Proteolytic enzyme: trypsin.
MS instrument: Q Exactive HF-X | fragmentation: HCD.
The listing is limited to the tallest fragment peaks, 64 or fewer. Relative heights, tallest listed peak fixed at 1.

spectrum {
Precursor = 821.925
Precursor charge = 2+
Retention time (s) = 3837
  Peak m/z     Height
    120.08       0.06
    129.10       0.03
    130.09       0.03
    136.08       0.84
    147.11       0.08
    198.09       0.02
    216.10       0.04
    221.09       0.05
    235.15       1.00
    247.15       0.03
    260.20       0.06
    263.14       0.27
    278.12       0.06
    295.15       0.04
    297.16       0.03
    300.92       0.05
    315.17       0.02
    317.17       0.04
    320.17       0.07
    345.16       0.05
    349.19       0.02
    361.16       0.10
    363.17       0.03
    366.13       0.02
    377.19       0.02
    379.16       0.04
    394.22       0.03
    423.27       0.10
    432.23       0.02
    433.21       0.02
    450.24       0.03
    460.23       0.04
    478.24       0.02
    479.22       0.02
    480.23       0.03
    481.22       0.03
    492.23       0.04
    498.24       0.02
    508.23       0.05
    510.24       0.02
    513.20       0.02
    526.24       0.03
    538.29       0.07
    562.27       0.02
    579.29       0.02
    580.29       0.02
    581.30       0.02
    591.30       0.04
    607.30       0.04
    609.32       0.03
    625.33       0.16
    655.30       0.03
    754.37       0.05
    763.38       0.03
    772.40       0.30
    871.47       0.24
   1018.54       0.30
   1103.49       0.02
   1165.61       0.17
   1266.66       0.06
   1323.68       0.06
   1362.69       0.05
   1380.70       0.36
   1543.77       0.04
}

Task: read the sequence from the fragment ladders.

Precursor at m/z 821.925 and 2+, hence neutral mass 1641.835 Da.

y fragments, read from the C-terminus, starting with one water and one proton (19.018):
y1 147.11: +128.09 = K
y2 260.20: +113.09 = L/I
y3 423.27: +163.07 = Y
y4 538.29: +115.02 = D
y5 625.33: +87.04 = S
y6 772.40: +147.07 = F
y7 871.47: +99.07 = V
y8 1018.54: +147.07 = F
y9 1165.61: +147.07 = F
y10 1266.66: +101.05 = T
y11 1323.68: +57.02 = G
y12 1380.70: +57.02 = G
y13 1543.77: +163.07 = Y
Intact peptide (MH+) less the final y ion: 99.07 = V

Reading the b ions from the N-terminus, with a proton (1.007) as the start:
b2 263.14: +262.13 = a gap consistent with V + Y
b3 320.17: +57.03 = G
b4 377.19: +57.02 = G
b5 478.24: +101.05 = T

Result: VYGGTFFVFSDYLK, 1641.808 Da (calculated). Telling L from I takes more than these masses.

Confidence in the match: near certain, 99%
Ion assignments: 120.08 imm. F, 129.10 y1-H2O, 130.09 y1-NH3, 136.08 imm. Y, 147.11 y1, 198.09 int GGT-H2O, 216.10 int GGT, 221.09 int YG, 235.15 a2, 247.15 int FV, 260.20 y2, 263.14 b2, 278.12 int YGG, 295.15 int FF, 320.17 b3, 349.19 a4, 363.17 int GGTF, 366.13 int SDY, 377.19 b4, 379.16 int YGGT, 394.22 int FFV, 423.27 y3, 460.23 b5-H2O, 478.24 b5, 479.22 int SDYL, 513.20 int FSDY, 538.29 y4, 607.30 b6-H2O, 625.33 y5, 754.37 b7-H2O, 763.38 y13-H2O++, 772.40 y6, 871.47 y7, 1018.54 y8, 1165.61 y9, 1266.66 y10, 1323.68 y11, 1362.69 y12-H2O, 1380.70 y12, 1543.77 y13